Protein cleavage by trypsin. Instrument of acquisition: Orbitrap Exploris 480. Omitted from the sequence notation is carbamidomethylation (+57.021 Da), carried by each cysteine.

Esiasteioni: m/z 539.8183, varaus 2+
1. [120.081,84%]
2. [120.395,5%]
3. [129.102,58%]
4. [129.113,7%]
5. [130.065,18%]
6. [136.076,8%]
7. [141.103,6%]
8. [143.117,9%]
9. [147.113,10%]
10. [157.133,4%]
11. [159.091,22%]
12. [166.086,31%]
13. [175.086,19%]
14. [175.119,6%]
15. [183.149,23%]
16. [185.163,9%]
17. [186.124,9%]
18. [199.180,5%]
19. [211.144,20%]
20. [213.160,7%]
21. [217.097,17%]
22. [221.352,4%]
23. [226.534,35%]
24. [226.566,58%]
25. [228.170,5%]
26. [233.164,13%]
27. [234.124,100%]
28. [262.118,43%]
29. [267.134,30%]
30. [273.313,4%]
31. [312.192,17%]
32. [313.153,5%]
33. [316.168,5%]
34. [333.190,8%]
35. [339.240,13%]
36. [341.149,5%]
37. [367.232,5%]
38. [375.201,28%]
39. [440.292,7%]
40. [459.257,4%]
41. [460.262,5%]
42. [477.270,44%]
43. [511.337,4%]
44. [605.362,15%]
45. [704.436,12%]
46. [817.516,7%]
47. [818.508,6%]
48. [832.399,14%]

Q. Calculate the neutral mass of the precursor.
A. 1077.622 Da, calculated as (m/z − 1.00728) × 2.

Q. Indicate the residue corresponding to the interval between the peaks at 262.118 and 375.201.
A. The two peaks differ by 113.083; this matches leucine or isoleucine (L/I), residue mass 113.084.

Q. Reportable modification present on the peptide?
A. The answer is no.

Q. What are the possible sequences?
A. NFIVKPITF
Estimated confidence: 99%

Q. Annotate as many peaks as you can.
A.
- a2, 234.124
- immonium F, 120.081
- y4, 477.270
- b2, 262.118
- y1, 166.086
- y2, 267.134
- b3, 375.201
- PI-CO internal, 183.149
- PI internal, 211.144
- PIT internal, 312.192
- y5, 605.362
- KPI internal, 339.240
- y6, 704.436
- IV-CO internal, 185.163
- y7, 817.516
- IV internal, 213.160
- VK internal, 228.170
- y4-H2O, 459.257